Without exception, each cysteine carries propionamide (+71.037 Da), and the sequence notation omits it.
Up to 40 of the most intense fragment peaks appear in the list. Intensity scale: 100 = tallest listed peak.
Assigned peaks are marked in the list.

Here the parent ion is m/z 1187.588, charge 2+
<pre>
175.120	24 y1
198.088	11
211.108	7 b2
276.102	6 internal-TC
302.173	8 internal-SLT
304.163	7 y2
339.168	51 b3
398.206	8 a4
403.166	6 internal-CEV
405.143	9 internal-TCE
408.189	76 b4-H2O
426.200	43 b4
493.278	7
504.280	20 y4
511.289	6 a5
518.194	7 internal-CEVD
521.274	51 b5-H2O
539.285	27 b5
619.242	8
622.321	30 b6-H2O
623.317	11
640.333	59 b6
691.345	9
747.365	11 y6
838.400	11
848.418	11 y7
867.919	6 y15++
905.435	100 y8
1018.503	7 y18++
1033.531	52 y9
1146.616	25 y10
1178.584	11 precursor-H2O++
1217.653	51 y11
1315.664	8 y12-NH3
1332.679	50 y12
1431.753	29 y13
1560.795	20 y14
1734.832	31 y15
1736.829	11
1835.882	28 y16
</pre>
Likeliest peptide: [-17.0265]-QVQSLTCEVDALKGTNESLER
Assignment confidence: 0.99
Other possibilities: none in contention
PTMs: cyclisation to pyroglutamate on the N-terminus; Cleavages seen: 17 of 20; Protein's organism: Homo sapiens; Order taken from the database: Q1-V2, N16-E17, S18-L19

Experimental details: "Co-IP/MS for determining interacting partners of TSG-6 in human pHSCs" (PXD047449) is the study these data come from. Species sampled: Homo sapiens. The sample: material: primary hepatic stellate cells; treatment: recombinant His-tagged TSG-6; time: 2 h; extract: anti-His tag co-immunoprecipitation. Enzyme used for proteolysis: trypsin. Acquired on Orbitrap Fusion with HCD.